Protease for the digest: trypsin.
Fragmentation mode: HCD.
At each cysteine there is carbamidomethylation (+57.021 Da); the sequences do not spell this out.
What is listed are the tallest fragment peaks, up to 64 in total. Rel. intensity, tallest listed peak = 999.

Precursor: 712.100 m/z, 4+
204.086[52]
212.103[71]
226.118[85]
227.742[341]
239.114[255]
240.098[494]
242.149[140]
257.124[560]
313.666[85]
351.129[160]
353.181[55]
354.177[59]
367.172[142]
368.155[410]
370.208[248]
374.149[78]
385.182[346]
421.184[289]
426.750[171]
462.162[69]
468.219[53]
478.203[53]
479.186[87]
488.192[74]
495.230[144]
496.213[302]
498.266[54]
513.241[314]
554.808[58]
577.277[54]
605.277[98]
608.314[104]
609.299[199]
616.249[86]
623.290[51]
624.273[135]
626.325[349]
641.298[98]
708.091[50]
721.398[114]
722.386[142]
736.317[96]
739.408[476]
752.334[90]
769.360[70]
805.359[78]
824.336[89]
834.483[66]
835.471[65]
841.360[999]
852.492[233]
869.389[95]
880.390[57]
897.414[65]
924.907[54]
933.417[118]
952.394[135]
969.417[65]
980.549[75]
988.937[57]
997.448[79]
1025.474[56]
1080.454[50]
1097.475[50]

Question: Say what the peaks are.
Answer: y7 = 841.360, b2 = 257.124, b2-NH3 = 240.098, b6 = 739.408, b3-NH3 = 368.155, b5 = 626.325, b3 = 385.182, b4 = 513.241, b4-NH3 = 496.213, y7++ = 421.184, b2-H2O = 239.114, internal QQL = 370.208, b7 = 852.492, b5-NH3 = 609.299, b4-H2O = 495.230, b6-NH3 = 722.386, b3-H2O = 367.172, internal QL = 242.149, y8-NH3 = 952.394, y15++ = 933.417, b6-H2O = 721.398, b5-H2O = 608.314, internal PQQNH = 605.277, internal PQQNHM = 736.317, y14++ = 869.389, y7-NH3 = 824.336, y5 = 616.249, internal QP = 226.118, y16++ = 997.448, y13++ = 805.359, y3 = 374.149, b8 = 980.549, y4 = 488.192, b7-H2O = 834.483, b7-NH3 = 835.471, y8 = 969.417, internal QQP = 354.177, y16-NH3++ = 988.937, y15-NH3++ = 924.907, internal QQQL = 498.266, internal PQQN = 468.219, y9 = 1097.475, y9-NH3 = 1080.454

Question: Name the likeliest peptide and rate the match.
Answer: QQQQLLIQQQQQQQQQPQQNHMS
How sure: 99%

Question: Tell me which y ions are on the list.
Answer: y3, y4, y5, y7, y8, y9, y13, y14, y15 and y16.